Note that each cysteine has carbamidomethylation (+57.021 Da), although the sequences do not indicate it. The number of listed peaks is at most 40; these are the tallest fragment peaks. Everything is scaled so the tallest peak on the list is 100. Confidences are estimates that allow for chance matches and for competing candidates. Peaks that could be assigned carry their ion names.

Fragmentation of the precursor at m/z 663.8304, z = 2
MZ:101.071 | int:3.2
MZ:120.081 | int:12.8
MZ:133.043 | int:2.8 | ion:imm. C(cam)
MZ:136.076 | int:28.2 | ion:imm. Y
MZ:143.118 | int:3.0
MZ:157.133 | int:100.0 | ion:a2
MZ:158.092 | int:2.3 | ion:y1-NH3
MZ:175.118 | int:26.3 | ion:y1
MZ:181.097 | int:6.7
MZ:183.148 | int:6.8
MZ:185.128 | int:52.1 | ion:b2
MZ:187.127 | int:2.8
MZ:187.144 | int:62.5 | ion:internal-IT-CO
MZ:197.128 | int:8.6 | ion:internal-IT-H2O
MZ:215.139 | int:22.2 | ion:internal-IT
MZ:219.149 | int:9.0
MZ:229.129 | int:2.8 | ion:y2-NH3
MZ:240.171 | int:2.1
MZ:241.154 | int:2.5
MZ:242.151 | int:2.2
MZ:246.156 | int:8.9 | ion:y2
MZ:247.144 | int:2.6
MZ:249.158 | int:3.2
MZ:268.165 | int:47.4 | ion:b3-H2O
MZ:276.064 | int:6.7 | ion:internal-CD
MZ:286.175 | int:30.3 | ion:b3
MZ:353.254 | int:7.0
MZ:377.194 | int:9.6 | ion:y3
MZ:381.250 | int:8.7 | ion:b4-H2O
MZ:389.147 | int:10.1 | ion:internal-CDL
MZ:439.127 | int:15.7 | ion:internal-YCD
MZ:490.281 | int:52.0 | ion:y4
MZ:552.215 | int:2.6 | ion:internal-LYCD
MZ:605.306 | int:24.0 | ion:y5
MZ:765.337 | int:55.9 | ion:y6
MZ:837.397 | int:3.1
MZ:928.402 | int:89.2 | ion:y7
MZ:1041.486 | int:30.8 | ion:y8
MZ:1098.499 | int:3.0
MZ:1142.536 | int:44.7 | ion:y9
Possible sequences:
1) AITLYCDLMAR (99%)
Theoretical neutral mass: 1325.6472 Da | Mass error: -0.7 ppm | Bonds covered: 9 of 10 | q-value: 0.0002 | Order not shown by the fragments: A1-I2

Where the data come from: The sample comes from Hyphomicrobium sp. MC8b. Experimental condition: strain: MC8b; material: cells; medium: mineral minimal medium; time: exponential phase; genome: PRJEB40967. The protein sample was treated with trypsin for digestion. MS instrument: Q Exactive HF.